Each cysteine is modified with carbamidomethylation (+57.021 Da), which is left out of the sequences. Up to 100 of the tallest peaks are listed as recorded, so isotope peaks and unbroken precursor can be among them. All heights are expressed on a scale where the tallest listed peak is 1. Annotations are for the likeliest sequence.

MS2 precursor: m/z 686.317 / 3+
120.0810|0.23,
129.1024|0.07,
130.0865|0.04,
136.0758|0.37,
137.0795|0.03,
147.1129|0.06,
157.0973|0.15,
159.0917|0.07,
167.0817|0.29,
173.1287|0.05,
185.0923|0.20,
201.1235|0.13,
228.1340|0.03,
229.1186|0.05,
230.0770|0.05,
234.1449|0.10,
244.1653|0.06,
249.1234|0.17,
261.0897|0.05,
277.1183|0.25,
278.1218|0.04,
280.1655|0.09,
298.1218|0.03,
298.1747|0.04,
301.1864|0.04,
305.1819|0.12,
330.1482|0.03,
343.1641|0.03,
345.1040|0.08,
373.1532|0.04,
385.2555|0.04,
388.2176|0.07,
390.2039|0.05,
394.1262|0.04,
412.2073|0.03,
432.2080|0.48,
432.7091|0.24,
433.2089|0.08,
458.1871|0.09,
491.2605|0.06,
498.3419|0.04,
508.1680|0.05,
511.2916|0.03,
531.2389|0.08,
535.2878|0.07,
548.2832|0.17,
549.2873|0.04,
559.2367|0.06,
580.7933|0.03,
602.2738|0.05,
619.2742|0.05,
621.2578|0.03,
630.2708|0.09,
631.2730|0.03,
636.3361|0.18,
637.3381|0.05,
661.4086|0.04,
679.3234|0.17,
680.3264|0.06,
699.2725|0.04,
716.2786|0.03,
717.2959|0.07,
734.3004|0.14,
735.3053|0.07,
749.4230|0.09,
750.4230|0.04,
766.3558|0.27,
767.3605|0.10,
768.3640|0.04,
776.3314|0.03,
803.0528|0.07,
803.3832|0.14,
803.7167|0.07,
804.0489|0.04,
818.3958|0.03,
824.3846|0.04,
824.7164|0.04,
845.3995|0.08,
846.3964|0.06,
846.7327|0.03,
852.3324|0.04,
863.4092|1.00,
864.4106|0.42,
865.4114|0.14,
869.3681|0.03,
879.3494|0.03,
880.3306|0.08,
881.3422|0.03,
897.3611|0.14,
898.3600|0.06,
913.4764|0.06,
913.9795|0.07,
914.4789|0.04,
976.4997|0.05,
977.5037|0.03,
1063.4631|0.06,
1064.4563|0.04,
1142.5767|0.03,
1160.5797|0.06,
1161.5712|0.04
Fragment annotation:
| m/z | ion |
|---|---|
| 147.11 | y1 +K |
| 234.14 | y2 +S |
| 305.18 | y3 +A |
| 491.26 | y4 +W |
| 548.28 | y5 +G |
| 679.32 | y6 +M |
| 766.36 | y7 +S |
| 863.41 | y8 +P |
| 432.21 | y8^2 |
| 976.50 | y9 +L |
| 1160.58 | y11 +PS |
| 580.79 | y11^2 |
| 277.12 | b2 +FE |
| 390.20 | b3 +L |
| 619.27 | b5 +ND |
| 734.30 | b6 +D |
| 897.36 | b7 +Y |
| 129.10 | y1-H2O |
| 130.09 | y1-NH3 |
| 845.40 | y8-H2O |
| 1142.58 | y11-H2O |
| 879.35 | b7-H2O |
| 880.33 | b7-NH3 |
| 249.12 | a2 |
| 869.37 | a7 |
| 157.10 | internal PS-CO |
| 167.08 | internal PS-H2O |
| 173.13 | internal SL-CO |
| 185.09 | internal PS |
| 201.12 | internal SL |
| 228.13 | internal LN |
| 230.08 | internal ND |
| 280.17 | internal PSL-H2O |
| 298.17 | internal PSL |
| 343.16 | internal LND |
| 345.10 | internal NDD |
| 373.15 | internal PSMG |
| 394.13 | internal DDY |
| 458.19 | internal LNDD |
| 508.17 | internal NDDY |
| 559.24 | internal PSMGW |
| 630.27 | internal PSMGWA |
| 120.08 | immonium F |
| 136.08 | immonium Y |
| 159.09 | immonium W |
| 137.08 | immonium Y 13C |
| 278.12 | b2 13C |
| 432.71 | y8^2 13C |
| 433.21 | y8^2 13C2 |
| 549.29 | y5 13C |
| 631.27 | internal PSMGWA 13C |
| 680.33 | y6 13C |
| 735.31 | b6 13C |
| 767.36 | y7 13C |
| 768.36 | y7 13C2 |
| 846.40 | y8-H2O 13C |
| 864.41 | y8 13C |
| 865.41 | y8 13C2 |
| 898.36 | b7 13C |
| 977.50 | y9 13C |
Proposed sequence: FELNDDYPSLPSMGWASK, probability 99%
Modifications: none | Formula: C93H133N21O30S | Theoretical neutral mass: 2055.9248 Da | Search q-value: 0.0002 | Protein match: Beta-crystallin A2 (CRYBA2, P26444) | Species: Bos taurus | Neutral mass: 2055.929 Da | Order not fixed by the main ion series: F1-E2, N4-D5, P8-S9

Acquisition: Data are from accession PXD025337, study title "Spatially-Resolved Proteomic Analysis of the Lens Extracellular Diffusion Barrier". organism=Bos taurus. Conditions of this sample: material: lens cortex (laser capture microdissected). Enzyme used for proteolysis: trypsin. Which instrument and fragmentation? Q Exactive Plus and HCD.